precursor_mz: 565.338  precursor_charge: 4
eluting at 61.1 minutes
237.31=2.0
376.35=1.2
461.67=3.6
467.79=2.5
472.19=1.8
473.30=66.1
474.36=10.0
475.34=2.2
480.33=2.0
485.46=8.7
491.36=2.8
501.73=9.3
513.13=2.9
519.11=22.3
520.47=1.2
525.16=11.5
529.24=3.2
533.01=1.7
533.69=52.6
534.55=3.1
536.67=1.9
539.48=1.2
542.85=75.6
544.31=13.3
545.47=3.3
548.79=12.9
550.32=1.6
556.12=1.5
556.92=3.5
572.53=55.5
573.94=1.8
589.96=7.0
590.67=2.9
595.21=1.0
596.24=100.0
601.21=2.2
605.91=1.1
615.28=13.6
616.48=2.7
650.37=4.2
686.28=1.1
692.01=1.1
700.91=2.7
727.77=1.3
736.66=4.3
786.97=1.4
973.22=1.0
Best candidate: [TMT6plex]-K[TMT6plex]ETAAPATATATAAAPK[TMT6plex]
Conf.: 0.99
Molecular formula: C91[13C]12H175N22[15N]3O30 | Intensity explained: 22% | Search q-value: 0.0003 | Species: Paratrimastix pyriformis
Peak annotations:
- 473.30: y2
- 474.36: y2 isotope
- 544.31: y3
- 545.47: y3 isotope
- 615.28: y4
- 616.48: y4 isotope
- 700.91: b10²⁺
- 736.66: b11²⁺

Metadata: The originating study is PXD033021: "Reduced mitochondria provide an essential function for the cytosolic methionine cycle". Organism(s): Paratrimastix pyriformis. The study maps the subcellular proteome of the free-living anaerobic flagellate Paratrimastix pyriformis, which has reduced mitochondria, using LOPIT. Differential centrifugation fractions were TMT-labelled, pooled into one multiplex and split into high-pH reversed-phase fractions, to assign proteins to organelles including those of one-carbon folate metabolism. Recorded for this sample: material: cells; tmt channels: differential centrifugation subcellular fractions (LOPIT). Digestion: trypsin. The spectra come from Orbitrap Fusion, and fragmentation was by CID. MS2 resolution: low (0.5 m/z tolerance).